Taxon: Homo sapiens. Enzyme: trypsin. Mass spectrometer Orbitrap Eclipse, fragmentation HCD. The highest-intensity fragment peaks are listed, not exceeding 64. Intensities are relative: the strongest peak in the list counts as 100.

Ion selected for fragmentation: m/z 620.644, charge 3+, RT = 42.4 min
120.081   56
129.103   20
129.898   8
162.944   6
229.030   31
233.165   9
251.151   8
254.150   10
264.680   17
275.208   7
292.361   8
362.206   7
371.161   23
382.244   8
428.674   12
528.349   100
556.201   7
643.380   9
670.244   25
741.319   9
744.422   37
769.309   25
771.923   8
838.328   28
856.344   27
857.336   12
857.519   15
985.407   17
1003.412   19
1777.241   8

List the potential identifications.
SSEHDNVSFITDPGVKK
Match probability: 99%

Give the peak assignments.
- imm(F), 120.081
- y1-H2O, 129.103
- PGV internal, 254.150
- y5 2+, 264.680
- y2, 275.208
- FIT internal, 362.206
- PGVK internal, 382.244
- b8 2+, 428.674
- y5, 528.349
- b5, 556.201
- y6, 643.380
- b6, 670.244
- a7, 741.319
- y7, 744.422
- b7, 769.309
- b8-H2O, 838.328
- b8, 856.344
- y8, 857.519
- b9-H2O, 985.407
- b9, 1003.412